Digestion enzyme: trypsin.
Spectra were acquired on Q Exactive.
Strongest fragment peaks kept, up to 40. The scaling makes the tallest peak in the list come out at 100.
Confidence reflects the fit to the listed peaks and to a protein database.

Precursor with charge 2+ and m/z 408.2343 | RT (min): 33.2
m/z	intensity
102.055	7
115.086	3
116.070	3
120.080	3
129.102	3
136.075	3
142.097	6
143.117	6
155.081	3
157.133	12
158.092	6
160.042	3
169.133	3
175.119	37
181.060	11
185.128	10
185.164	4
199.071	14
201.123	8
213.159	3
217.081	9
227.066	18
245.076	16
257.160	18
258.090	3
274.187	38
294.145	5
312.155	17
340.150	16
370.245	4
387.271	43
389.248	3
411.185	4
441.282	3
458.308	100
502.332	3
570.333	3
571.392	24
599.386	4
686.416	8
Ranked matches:
  EDIAIVR [0.99]
Modified residues: none
Formula: C35H62N10O12
Mass error: -1.0 ppm
Cleavages seen: 6 of 6
Neutral mass: 814.454 Da
Assigned peaks:
- 102.055: a1
- 157.133: internal-IA-CO
- 158.092: y1-NH3
- 175.119: y1
- 185.128: internal-IA
- 185.164: internal-IV-CO
- 213.159: internal-IV
- 217.081: a2
- 227.066: b2-H2O
- 245.076: b2
- 257.160: y2-NH3
- 274.187: y2
- 340.150: b3-H2O
- 370.245: y3-NH3
- 387.271: y3
- 411.185: b4-H2O
- 441.282: y4-NH3
- 458.308: y4
- 571.392: y5
- 686.416: y6